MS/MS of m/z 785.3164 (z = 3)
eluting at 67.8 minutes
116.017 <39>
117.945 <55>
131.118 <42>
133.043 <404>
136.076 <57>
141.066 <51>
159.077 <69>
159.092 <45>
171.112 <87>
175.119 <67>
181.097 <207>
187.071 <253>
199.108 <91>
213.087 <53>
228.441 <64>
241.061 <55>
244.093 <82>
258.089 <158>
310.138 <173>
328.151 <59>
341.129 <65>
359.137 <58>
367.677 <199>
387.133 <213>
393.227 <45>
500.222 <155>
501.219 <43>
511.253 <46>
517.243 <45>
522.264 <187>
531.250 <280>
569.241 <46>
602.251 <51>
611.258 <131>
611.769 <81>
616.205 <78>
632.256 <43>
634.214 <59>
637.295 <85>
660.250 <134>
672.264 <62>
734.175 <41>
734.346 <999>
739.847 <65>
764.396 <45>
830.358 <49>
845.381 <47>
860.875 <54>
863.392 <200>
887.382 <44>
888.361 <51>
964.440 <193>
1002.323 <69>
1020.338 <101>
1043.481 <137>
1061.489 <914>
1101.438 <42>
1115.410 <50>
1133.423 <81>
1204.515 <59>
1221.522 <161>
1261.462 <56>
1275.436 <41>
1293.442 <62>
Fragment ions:
y6	734.35
y9	1061.49
C(cam) immonium	133.04
y9²⁺	531.25
b2	187.07
internal-PC(cam)E	387.13
internal-PT-H2O	181.10
y7	863.39
y6²⁺	367.68
y8	964.44
y4	522.26
internal-PTE-H2O	310.14
y10	1221.52
internal-PC(cam)	258.09
internal-PC(cam)EL	500.22
y9-H2O	1043.48
internal-PC(cam)ELC(cam)	660.25
y10²⁺	611.26
b9	1020.34
internal-PT	199.11
internal-PT-CO	171.11
y5	637.30
b3	244.09
b10	1133.42
b6-H2O	616.21
a2	159.08
b9-H2O	1002.32
y1	175.12
internal-C(cam)PT-H2O	341.13
b11	1293.44
internal-PTE	328.15
y10-NH3	1204.52
b6	634.21
internal-C(cam)PT	359.14
y14²⁺	860.88
internal-DP	213.09
y10-H2O²⁺	602.25
b10-H2O	1115.41
y7-H2O	845.38
W immonium	159.09
y3	393.23
b11-H2O	1275.44
Putative peptide: GEGW(diox)GDPC(cam)ELC(cam)PTEPDEAFR (good, 85%)
Mods: dioxidation on W4, carbamidomethylation on C8 and carbamidomethylation on C11
Molecular formula: C98H140N26O38S2
Calculated monoisotopic mass: 2352.9263 Da
Matched intensity: 86%
Bonds covered: 13 of 19
Protein's organism: Rattus norvegicus
Order taken from the database: G1-E2, W4-D6, P7-E9, A18-F19

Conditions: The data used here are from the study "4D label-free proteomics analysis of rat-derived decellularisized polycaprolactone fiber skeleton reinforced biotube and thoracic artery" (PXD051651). Sample organism: Rattus norvegicus. The sample: material: decellularized polycaprolactone fiber reinforced biotube. The digest was prepared with trypsin. Fragment spectra were generated by HCD and measured on Orbitrap Fusion.